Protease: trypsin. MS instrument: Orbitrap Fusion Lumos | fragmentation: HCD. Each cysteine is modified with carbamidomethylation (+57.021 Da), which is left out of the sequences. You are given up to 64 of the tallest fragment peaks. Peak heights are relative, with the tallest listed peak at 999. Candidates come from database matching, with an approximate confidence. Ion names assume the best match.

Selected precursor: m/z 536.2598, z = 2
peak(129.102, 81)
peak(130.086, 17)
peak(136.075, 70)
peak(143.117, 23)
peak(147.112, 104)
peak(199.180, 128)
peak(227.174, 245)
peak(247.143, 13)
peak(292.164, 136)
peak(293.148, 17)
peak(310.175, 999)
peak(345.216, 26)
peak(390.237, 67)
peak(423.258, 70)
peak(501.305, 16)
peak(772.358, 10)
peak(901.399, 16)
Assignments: {"772.358": "y_6+", "901.399": "y_7+", "143.117": "a_2+", "136.075": "imm Y"}
Peptide call: AVEDTAFYR
Certainty: 90%
PTMs: none
Precursor mass error: +1.7 ppm
Backbone bonds with an ion: 2 of 8
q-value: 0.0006
Observed mass: 1070.505 Da
Order not fixed by the main ion series: A1-V2, D4-R9